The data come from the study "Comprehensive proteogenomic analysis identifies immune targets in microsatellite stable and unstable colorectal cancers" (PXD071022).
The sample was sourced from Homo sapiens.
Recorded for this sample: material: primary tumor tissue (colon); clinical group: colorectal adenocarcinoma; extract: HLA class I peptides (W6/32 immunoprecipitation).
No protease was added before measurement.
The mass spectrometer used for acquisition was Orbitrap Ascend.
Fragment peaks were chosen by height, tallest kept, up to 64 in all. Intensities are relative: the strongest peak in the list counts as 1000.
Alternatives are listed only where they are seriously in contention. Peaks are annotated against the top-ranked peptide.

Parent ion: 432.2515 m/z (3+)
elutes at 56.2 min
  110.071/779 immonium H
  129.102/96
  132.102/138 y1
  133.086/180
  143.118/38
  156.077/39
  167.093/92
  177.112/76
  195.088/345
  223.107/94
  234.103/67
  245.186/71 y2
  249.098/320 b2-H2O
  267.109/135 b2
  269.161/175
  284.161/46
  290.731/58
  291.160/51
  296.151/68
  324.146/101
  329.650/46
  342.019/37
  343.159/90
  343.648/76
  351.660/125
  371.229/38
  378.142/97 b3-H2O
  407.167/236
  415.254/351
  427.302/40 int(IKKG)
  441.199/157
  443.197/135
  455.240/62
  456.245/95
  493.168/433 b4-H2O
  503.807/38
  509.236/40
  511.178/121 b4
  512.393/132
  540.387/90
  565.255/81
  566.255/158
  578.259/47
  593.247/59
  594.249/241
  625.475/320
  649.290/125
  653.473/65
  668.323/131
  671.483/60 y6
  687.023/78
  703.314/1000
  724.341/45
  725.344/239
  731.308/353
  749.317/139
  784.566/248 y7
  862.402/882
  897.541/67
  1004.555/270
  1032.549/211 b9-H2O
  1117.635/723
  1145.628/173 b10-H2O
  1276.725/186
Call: EHEDIKKGILL
Confidence in the match: 0.99
Theoretical neutral mass: 1293.7293 Da | Matched intensity: 25% | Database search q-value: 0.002 | Protein: DNA replication licensing factor MCM4 (MCM4, P33991) | Protein positions: 472-482 | Taxon: Homo sapiens | Observed mass: 1293.733 Da | Stretches of unproven order: E1-H2, E3-D4, K6-I9